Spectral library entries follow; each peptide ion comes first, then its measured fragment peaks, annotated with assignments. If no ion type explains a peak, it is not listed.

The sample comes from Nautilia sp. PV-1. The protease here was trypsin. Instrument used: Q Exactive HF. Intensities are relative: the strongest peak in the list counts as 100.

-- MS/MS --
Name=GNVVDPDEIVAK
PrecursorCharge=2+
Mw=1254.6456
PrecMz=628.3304
pic 129.10 / 18.1 y1-H2O
pic 130.09 / 4.6 y1-NH3
pic 147.11 / 6.7 y1
pic 155.05 / 6.6 b2-NH3
pic 171.15 / 6.6 int VV-CO
pic 172.07 / 100.0 b2
pic 199.14 / 3.7 int VV
pic 201.12 / 3.6 y2-NH3
pic 218.15 / 15.1 y2
pic 243.14 / 17.6 a3
pic 254.11 / 3.2 b3-NH3
pic 271.14 / 50.6 b3
pic 314.17 / 5.0 int VVD
pic 317.22 / 14.6 y3
pic 342.13 / 12.5 int PDE
pic 430.30 / 3.6 y4
pic 455.21 / 11.7 int PDEI
pic 457.16 / 4.6 int DPDE
pic 554.28 / 11.5 int PDEIV
pic 559.34 / 4.8 y5
pic 771.42 / 68.4 y7
pic 886.45 / 47.5 y8
pic 985.52 / 36.3 y9
Reliability: high

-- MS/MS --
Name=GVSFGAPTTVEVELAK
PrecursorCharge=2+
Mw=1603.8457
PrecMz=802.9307
pic 120.08 / 15.0 Imm-F
pic 129.10 / 19.4 a2
pic 130.09 / 2.2 y1-NH3
pic 147.11 / 6.0 y1
pic 157.10 / 11.0 b2
pic 199.11 / 5.1 int PT
pic 201.12 / 4.0 y2-NH3
pic 205.10 / 5.3 int FG
pic 207.11 / 15.4 int SF-CO
pic 218.15 / 4.5 y2
pic 226.12 / 12.0 b3-H2O
pic 235.11 / 8.3 int SF
pic 244.13 / 12.9 b3
pic 292.13 / 20.4 int SFG
pic 331.23 / 4.0 y3
pic 342.20 / 22.8 int VEL
pic 363.17 / 4.4 int SFGA
pic 373.19 / 3.8 b4-H2O
pic 460.28 / 8.7 y4
pic 491.26 / 13.9 a6
pic 501.24 / 10.3 b6-H2O
pic 519.26 / 5.8 b6
pic 528.26 / 5.9 int PTTVE
pic 543.80 / 18.6 y10^2
pic 559.34 / 8.1 y5
pic 627.33 / 5.4 int PTTVEV
pic 688.39 / 8.9 y6
pic 787.46 / 7.0 y7
pic 888.50 / 8.7 y8
pic 989.55 / 7.2 y9
pic 1068.59 / 5.2 y10-H2O
pic 1086.60 / 100.0 y10
pic 1157.64 / 11.0 y11
pic 1214.66 / 31.0 y12
pic 1361.73 / 3.3 y13
pic 1448.75 / 4.7 y14
Reliability: high